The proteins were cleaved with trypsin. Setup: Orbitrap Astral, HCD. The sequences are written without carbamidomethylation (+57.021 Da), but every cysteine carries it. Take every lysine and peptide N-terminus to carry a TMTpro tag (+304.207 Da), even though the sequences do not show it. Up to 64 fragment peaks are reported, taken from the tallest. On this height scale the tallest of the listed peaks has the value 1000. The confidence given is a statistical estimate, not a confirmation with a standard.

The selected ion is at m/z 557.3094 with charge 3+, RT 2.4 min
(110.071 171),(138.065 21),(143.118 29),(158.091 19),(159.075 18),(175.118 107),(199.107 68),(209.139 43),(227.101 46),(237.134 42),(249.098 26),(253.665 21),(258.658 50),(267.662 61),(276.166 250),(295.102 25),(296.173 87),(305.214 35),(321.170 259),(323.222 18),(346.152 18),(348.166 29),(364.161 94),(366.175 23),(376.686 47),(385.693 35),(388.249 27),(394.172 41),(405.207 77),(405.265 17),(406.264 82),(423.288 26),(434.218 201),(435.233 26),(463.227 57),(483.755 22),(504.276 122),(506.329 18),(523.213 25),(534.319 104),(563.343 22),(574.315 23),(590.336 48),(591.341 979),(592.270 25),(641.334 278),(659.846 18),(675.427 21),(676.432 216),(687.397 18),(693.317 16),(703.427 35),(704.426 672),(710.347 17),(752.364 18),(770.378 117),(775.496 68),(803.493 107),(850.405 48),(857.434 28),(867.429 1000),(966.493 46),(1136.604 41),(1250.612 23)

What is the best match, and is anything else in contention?
TQGLVPEHVETR [99%]

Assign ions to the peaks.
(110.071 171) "immonium H",(138.065 21) "unknown",(143.118 29) "unknown",(158.091 19) "y1-NH3",(159.075 18) "unknown",(175.118 107) "y1",(199.107 68) "internal-PE-CO",(209.139 43) "internal-HV-CO",(227.101 46) "internal-PE",(237.134 42) "internal-HV",(249.098 26) "unknown",(253.665 21) "unknown",(258.658 50) "unknown",(267.662 61) "unknown",(276.166 250) "y2",(295.102 25) "unknown",(296.173 87) "unknown",(305.214 35) "tag ion",(321.170 259) "y5^2",(323.222 18) "unknown",(346.152 18) "internal-PEH-H2O",(348.166 29) "internal-EHV-H2O",(364.161 94) "internal-PEH",(366.175 23) "internal-EHV",(376.686 47) "y6-H2O^2",(385.693 35) "y6^2",(388.249 27) "unknown",(394.172 41) "unknown",(405.207 77) "y3",(405.265 17) "unknown",(406.264 82) "b1",(423.288 26) "unknown",(434.218 201) "y7^2",(435.233 26) "unknown",(463.227 57) "internal-VPEH",(483.755 22) "y8^2",(504.276 122) "y4",(506.329 18) "a2",(523.213 25) "unknown",(534.319 104) "b2",(563.343 22) "a3",(574.315 23) "b3-NH3",(590.336 48) "unknown",(591.341 979) "b3",(592.270 25) "internal-PEHVE",(641.334 278) "y5",(659.846 18) "unknown",(675.427 21) "unknown",(676.432 216) "a4",(687.397 18) "b4-NH3",(693.317 16) "internal-PEHVET",(703.427 35) "unknown",(704.426 672) "b4",(710.347 17) "unknown",(752.364 18) "y6-H2O",(770.378 117) "y6",(775.496 68) "a5",(803.493 107) "b5",(850.405 48) "y7-NH3",(857.434 28) "unknown",(867.429 1000) "y7",(966.493 46) "y8",(1136.604 41) "y10",(1250.612 23) "unknown"

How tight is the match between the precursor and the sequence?
m/z (calc) = 557.3113; error = -3.4 ppm.

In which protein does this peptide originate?
Fer-1-like protein 5 (FER1L5, A0AVI2), residues 1667 to 1678; it is shared, with other genes numbering 1.

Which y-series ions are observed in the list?
y1, y2, y3, y4, y5, y6, y7, y8 and y10.

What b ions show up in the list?
b1, b2, b3, b4 and b5.